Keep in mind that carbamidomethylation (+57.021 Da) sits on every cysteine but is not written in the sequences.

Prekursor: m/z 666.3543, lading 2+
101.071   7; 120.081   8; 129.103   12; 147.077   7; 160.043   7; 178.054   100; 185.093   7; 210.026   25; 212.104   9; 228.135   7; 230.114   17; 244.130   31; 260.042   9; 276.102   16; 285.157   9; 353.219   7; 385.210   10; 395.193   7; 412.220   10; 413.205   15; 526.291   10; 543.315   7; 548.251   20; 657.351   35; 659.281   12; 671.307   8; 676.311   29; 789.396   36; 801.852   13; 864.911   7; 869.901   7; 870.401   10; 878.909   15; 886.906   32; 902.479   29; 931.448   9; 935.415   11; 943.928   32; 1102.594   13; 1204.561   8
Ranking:
  QTSILIQKSGPC | 99%
Elemental formula: C56H98N16O19S
Share of listed intensity explained: 40%
Source protein: Serine protease inhibitor Kazal-type 1 (SPINK1, P00995)
Species: Homo sapiens
Order not fixed by the main ion series: Q1-T2, S3-I4, K8-G10, P11-C12
Peak identities: 276.102 y2; 548.251 y5; 676.311 y6; 789.396 y7; 902.479 y8; 1102.594 y10; 230.114 b2; 543.315 b5; 659.281 y6-NH3; 212.104 b2-H2O; 412.220 b4-H2O; 413.205 b4-NH3; 526.291 b5-NH3; 101.071 a1; 657.351 precursor-H2O++

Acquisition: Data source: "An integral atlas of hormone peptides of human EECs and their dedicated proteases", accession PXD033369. Sample: Homo sapiens. Recorded for this sample: genotype: wild type. Note that the peptides were measured with no protease digestion. Note that the instrument was Orbitrap Exploris 480.